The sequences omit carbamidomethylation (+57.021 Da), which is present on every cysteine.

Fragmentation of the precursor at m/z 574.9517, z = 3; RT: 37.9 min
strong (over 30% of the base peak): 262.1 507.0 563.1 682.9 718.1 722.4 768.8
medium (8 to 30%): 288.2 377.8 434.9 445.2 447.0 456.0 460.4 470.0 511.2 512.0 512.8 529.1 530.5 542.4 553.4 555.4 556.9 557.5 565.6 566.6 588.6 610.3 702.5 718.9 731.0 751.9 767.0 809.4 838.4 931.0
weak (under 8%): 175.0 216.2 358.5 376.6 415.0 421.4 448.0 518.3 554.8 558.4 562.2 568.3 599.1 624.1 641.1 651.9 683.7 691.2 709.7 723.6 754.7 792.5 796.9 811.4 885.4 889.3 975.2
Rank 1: DATADVLQAFADKDSR, strong, 90%
Calculated mass: 1721.8220 Da; Backbone bonds with an ion: 8 of 15; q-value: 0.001; Measured neutral mass: 1721.833 Da
Ion assignments: 175.0: y_1; 262.1: y_2; 288.2: b_3; 610.3: b_12²⁺; 682.9: y_12²⁺; 691.2: y_6; 718.1: y_13²⁺; 722.4: b_14-H2O²⁺; 768.8: y_14²⁺; 838.4: y_7; 885.4: b_9

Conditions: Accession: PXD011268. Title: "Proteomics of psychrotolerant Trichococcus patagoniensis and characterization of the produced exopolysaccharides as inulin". Source species: Trichococcus patagoniensis. Experimental condition: strain: DSM 18806T; material: cells; treatment: growth at 0 °C; extract: French press lysate, in-gel tryptic digest; fraction: gel slice c. The protein sample was treated with trypsin for digestion. Instrument used: LTQ Orbitrap. Fragmentation used: CID. Fragment tolerance: 0.5 m/z.